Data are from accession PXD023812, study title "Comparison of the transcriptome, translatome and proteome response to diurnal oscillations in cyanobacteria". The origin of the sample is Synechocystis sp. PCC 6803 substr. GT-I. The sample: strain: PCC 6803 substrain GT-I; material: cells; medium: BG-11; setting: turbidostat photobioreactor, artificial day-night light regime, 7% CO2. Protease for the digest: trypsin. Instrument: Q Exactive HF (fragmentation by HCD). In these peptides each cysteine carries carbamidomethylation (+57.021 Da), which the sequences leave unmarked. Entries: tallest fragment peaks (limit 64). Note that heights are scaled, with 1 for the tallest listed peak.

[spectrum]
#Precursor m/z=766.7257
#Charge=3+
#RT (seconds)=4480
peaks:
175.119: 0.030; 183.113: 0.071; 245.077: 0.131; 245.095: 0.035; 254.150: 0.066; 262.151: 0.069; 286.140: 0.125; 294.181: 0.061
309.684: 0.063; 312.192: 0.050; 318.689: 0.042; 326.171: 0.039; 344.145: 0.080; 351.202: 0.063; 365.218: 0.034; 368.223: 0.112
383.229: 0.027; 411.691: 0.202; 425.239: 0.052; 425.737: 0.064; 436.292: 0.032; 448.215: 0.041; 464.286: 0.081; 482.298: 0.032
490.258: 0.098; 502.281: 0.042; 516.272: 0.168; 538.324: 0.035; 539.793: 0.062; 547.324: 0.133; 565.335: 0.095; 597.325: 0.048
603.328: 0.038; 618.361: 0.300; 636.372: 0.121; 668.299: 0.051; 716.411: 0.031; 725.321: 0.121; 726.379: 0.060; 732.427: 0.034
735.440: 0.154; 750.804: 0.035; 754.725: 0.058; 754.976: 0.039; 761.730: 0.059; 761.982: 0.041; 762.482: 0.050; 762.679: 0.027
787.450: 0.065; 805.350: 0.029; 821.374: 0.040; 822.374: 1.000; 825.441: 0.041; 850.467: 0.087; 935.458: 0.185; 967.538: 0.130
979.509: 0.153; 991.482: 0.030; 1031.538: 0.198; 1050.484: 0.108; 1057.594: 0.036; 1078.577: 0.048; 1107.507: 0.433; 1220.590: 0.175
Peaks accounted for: {"175.119": "y1", "262.151": "y2", "448.215": "y4", "668.299": "y6", "725.321": "y7", "822.374": "y8", "411.691": "y8++", "935.458": "y9", "1050.484": "y10", "1107.507": "y11", "1220.590": "y12", "183.113": "b2", "254.150": "b3", "351.202": "b4", "464.286": "b5", "565.335": "b6", "636.372": "b7", "735.440": "b8", "850.467": "b9", "979.509": "b10", "1078.577": "b11", "805.350": "y8-NH3", "547.324": "b6-H2O", "618.361": "b7-H2O", "436.292": "a5", "245.077": "internal-DE", "286.140": "internal-AVD", "294.181": "internal-PLT-H2O", "312.192": "internal-PLT", "326.171": "internal-DLP", "344.145": "internal-VDE", "383.229": "internal-APLT", "482.298": "internal-PLTAV", "597.325": "internal-PLTAVD"}
Proposed sequence: [Delta:H(2)C(2)]-VGAPLTAVDEVLGDLPGGYGESR
How sure: 85%
Runners-up: other (confidence 15%)
Calculated mass: 2297.1539 Da; Error: +0.6 ppm; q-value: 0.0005; Protein: Sll0185 protein (sll0185, Q55770); Protein positions: 80-102; Organism: Synechocystis sp.; Measured neutral mass: 2297.155 Da; Order taken from the database: V1-G2, G18-Y19, G20-E21